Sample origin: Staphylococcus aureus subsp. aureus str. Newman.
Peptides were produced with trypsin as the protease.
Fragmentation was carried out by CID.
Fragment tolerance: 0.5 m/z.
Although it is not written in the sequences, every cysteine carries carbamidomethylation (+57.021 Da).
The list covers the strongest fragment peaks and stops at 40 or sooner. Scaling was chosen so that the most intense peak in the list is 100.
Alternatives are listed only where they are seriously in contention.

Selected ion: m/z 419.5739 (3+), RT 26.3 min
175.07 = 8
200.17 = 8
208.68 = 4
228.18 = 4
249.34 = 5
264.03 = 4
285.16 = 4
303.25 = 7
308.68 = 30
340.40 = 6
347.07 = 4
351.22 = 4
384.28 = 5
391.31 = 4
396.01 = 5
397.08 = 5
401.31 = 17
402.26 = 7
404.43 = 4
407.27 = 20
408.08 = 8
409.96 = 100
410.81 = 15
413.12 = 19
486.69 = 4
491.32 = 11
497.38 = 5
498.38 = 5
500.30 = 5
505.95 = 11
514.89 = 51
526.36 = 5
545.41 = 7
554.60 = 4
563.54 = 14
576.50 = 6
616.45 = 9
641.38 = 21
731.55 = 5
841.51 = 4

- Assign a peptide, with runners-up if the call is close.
  RQQIDAEIKR (very strong)

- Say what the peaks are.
  175.07 → y1 +R
303.25 → y2 +K
208.68 → y3(2+) +I
545.41 → y4 +E
616.45 → y5 +A
308.68 → y5(2+)
731.55 → y6 +D
285.16 → b2 +RQ
413.12 → b3 +Q
526.36 → b4 +I
641.38 → b5 +D
841.51 → b7 +AE

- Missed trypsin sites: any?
  The peptide has 2, after R1 and K9.

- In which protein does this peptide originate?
  tRNA uridine 5-carboxymethylaminomethyl modification enzyme MnmG (mnmG, A6QKK1), residues 467 to 476.

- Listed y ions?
  y1, y2, y3, y4, y5 and y6.